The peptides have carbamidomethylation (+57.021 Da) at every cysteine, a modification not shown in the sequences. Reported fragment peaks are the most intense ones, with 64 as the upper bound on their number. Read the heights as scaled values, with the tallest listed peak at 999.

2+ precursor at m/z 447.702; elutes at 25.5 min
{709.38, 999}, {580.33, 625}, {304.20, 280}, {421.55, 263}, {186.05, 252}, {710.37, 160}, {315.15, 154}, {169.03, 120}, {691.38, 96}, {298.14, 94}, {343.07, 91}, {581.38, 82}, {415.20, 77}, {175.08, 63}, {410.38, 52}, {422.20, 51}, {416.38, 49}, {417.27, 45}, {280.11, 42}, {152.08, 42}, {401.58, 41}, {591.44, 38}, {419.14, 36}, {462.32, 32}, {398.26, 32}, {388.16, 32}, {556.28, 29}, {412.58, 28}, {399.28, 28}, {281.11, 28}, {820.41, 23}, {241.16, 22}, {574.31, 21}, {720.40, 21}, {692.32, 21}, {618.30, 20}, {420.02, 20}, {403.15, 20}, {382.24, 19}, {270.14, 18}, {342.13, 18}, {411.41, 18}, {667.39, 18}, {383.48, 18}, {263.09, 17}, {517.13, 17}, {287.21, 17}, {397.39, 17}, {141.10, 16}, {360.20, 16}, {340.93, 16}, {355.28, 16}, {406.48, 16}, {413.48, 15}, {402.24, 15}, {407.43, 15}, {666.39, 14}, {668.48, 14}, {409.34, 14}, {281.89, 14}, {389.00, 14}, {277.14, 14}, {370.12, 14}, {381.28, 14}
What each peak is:
169.03	b2-NH3
175.08	y1
186.05	b2
298.14	b3-NH3
304.20	y2
315.15	b3
415.20	y3-H2O
462.32	b4
574.31	b5-NH3
580.33	y4
581.38	y4 isotope
691.38	y5-H2O
709.38	y5
710.37	y5 isotope
720.40	b6
820.41	y6-NH3
Suggested sequence: GQEFEER, 99%
Molecular formula: C37H55N11O15; Bonds covered: 5 of 6; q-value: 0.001; Protein match: Uncharacterized protein (mhp478, Q600H7); Species: Mesomycoplasma hyopneumoniae; Order taken from the database: G1-Q2

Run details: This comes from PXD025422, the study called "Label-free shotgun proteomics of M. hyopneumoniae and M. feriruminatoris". The study's record names Mesomycoplasma hyopneumoniae 232 and Mycoplasma feriruminatoris. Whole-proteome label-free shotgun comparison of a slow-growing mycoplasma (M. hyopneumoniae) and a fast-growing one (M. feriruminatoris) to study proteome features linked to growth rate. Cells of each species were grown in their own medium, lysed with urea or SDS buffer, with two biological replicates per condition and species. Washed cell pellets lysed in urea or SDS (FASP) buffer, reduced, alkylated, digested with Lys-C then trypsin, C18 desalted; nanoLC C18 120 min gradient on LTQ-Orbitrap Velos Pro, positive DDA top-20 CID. Conditions of this sample: strain: 232; material: cells; medium: Hayflick medium without glucose with 0.5% sodium pyruvate; time: 48 h growth. The protease used was trypsin. Acquisition: CID on LTQ Orbitrap Velos. The fragment scans are low resolution (about ±0.5 m/z).